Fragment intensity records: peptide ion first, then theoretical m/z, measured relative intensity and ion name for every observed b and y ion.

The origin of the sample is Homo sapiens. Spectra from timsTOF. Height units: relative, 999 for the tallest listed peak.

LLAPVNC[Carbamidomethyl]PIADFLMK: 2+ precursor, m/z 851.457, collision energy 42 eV
538.306(999) "y4"
391.237(778) "y3"
1094.537(628) "y9"
227.175(619) "b2"
298.213(619) "b3"
934.507(610) "y8"
278.153(513) "y2"
1208.580(451) "y10"
724.370(424) "y6"
653.333(389) "y5"
1475.739(336) "y13"
768.407(310) "b7"
608.377(239) "b6"

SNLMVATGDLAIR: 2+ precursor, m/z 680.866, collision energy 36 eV
816.457(999) "y8"
915.526(763) "y9"
472.324(605) "y4"
745.420(573) "y7"
315.166(544) "b3"
1046.566(540) "y10"
644.373(520) "y6"
545.275(426) "b5"
446.207(390) "b4"
889.408(345) "b9"
202.082(292) "b2"
288.203(284) "y2"
359.240(219) "y3"
717.360(219) "b7"
1159.650(171) "y11"
587.351(126) "y5"
616.312(73) "b6"

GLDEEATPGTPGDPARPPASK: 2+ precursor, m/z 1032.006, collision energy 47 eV
823.478(999) "y8"
716.310(837) "b7"
971.432(824) "b10"
615.262(799) "b6"
499.287(724) "y5"
1347.702(362) "y14"

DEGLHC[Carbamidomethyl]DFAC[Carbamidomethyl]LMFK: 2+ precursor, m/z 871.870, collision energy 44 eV
1328.558(999) "y10"
827.299(928) "b7"
294.181(865) "y2"
552.241(731) "b5"
538.306(624) "y4"
425.222(553) "y3"
698.336(544) "y5"
916.442(500) "y7"
1031.469(482) "y8"
1045.404(473) "b9"
1318.519(419) "b11"
712.272(375) "b6"
1205.435(366) "b10"
302.098(330) "b3"
1191.500(312) "y9"
769.374(232) "y6"

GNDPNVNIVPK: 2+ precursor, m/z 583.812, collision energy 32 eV
783.472(999) "y7"
669.429(757) "y6"
923.458(498) "b9"
880.525(425) "y8"
570.361(372) "y5"
244.166(311) "y2"
343.234(271) "y3"
287.099(255) "b3"
995.552(154) "y9"
597.263(77) "b6"

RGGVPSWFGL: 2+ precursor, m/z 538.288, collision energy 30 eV
740.384(999) "b7"
554.305(719) "b6"
370.220(426) "b4"
887.452(413) "b8"
944.474(413) "b9"
336.192(60) "y3"

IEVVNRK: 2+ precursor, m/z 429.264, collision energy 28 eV
516.325(999) "y4"
303.214(596) "y2"
615.394(433) "y5"
711.415(367) "b6"
417.257(259) "y3"
744.436(132) "y6"